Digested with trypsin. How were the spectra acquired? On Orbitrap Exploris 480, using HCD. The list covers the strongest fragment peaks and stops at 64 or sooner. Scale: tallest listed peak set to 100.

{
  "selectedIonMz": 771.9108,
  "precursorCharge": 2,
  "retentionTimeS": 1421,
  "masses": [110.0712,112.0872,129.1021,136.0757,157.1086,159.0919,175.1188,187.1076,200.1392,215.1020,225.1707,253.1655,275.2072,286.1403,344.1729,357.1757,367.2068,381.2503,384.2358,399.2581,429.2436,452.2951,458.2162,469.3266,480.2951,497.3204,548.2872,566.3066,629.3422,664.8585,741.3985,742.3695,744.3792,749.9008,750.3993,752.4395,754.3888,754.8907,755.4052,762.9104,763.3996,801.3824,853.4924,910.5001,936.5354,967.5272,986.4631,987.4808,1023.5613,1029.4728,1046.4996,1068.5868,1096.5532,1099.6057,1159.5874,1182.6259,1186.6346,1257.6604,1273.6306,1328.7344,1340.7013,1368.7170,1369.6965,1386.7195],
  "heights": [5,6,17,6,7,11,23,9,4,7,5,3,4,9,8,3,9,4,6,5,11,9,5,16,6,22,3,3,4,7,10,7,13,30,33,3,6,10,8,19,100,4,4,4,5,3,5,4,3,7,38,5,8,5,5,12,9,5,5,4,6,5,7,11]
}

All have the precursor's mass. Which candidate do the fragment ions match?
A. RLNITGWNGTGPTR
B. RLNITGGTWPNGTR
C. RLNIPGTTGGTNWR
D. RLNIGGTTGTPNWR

RLNIPGTTGGTNWR, candidate C. Ion types: b and y; matched: 8 for A, 8 for B, 14 for C and 10 for D.

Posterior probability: 99%
Matched peaks:
112.0872 → R-NH3 immonium
157.1086 → y1-H2O
159.0919 → W immonium
175.1188 → y1
253.1655 → b2-NH3
344.1729 → y2-NH3
357.1757 → internal-PGTT
367.2068 → b3-NH3
384.2358 → b3
458.2162 → y3-NH3
469.3266 → a4
480.2951 → b4-NH3
497.3204 → b4
752.4395 → b7
762.9104 → precursor-H2O²⁺
763.3996 → precursor-NH3²⁺
853.4924 → b8
910.5001 → b9
967.5272 → b10
1029.4728 → y10-NH3
1046.4996 → y10
1068.5868 → b11
1159.5874 → y11
1182.6259 → b12
1273.6306 → y12
1340.7013 → a13
1368.7170 → b13
1369.6965 → y13-NH3
1386.7195 → y13